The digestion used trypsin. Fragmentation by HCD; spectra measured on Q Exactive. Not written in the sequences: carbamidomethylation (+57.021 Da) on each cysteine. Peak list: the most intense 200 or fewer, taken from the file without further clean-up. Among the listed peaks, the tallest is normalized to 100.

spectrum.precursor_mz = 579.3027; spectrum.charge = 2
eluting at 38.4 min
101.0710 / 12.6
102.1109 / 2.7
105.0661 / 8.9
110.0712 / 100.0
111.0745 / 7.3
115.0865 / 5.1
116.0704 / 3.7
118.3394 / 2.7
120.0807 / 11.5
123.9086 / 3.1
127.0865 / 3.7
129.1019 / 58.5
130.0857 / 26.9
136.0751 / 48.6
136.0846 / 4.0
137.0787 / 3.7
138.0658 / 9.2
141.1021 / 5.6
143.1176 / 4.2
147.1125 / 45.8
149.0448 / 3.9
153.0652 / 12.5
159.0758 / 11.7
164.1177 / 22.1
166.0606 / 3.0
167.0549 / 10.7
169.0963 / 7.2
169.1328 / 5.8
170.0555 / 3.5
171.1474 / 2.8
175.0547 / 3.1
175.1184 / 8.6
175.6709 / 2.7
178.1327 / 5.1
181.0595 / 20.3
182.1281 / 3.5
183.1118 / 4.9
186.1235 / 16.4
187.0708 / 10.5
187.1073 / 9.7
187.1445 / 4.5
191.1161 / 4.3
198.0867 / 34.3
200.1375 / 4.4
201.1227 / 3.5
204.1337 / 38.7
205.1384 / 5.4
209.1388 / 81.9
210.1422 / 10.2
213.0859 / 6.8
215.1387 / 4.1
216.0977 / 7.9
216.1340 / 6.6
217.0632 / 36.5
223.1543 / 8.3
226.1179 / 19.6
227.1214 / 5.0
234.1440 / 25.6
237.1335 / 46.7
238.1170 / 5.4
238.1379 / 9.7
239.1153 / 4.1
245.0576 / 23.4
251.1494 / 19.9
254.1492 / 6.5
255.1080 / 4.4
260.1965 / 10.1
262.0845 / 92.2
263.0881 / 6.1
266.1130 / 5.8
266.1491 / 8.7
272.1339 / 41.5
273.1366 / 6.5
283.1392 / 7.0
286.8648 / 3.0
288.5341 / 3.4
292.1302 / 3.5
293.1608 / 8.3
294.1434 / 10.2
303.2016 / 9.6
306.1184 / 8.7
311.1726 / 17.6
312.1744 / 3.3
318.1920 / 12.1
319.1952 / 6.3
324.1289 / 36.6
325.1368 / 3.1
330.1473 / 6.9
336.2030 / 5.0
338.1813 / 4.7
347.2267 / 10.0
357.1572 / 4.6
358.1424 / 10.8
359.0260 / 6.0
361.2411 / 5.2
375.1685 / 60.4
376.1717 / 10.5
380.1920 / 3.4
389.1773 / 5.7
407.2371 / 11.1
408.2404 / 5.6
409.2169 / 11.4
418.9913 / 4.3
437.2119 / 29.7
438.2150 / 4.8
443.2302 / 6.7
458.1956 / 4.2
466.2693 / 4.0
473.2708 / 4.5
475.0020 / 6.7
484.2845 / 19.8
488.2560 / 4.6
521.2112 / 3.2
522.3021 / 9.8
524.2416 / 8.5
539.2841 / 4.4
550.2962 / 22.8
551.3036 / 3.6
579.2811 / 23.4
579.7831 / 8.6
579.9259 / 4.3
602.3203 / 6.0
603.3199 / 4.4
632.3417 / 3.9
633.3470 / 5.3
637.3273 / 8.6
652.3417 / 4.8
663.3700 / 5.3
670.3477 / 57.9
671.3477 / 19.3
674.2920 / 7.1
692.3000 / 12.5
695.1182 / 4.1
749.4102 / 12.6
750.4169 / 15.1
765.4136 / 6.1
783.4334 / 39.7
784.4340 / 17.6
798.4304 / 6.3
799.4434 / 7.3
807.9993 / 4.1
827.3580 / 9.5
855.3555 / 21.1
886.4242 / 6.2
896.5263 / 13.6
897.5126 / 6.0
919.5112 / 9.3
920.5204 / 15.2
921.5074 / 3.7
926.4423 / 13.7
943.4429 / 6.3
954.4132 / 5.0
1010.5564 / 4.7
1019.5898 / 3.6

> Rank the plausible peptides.
1. M[+15.9949]NLIGEHLSK - 99%

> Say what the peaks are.
110.0712 [imm. H], 262.0845 [b2], 375.1685 [b3], 129.1019 [y1-H2O], 670.3477 [y6], 147.1125 [y1], 783.4334 [y7], 324.1289 [int(GEH)], 198.0867 [b2-CH4SO], 437.2119 [int(IGEH)], 130.0857 [y1-NH3], 234.1440 [y2], 245.0576 [b2-NH3], 484.2845 [y4], 671.3477 [y6 isotope], 311.1726 [b3-CH4SO], 784.4340 [y7 isotope], 896.5263 [y8], 358.1424 [b3-NH3], 376.1717 [b3 isotope], 347.2267 [y3], 306.1184 [int(GEH-H2O)], 111.0745 [imm. H isotope], 216.1340 [y2-H2O], 765.4136 [y7-H2O], 263.0881 [b2 isotope], 438.2150 [int(IGEH) isotope], 652.3417 [y6-H2O], 1010.5564 [y9], 338.1813 [int(HLS)], 488.2560 [b4], 357.1572 [b3-H2O], 466.2693 [y4-H2O], 380.1920 [int(EHL)], 312.1744 [b3-CH4SO isotope]

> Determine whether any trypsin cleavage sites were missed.
There are none.

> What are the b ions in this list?
b2, b3 and b4.

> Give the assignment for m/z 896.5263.
m/z 896.5263 is assigned as y8, that is, the last 8 residues (LIGEHLSK), charge 1+.

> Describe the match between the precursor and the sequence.
The theoretical m/z is 579.3028, which gives an error of -0.2 ppm.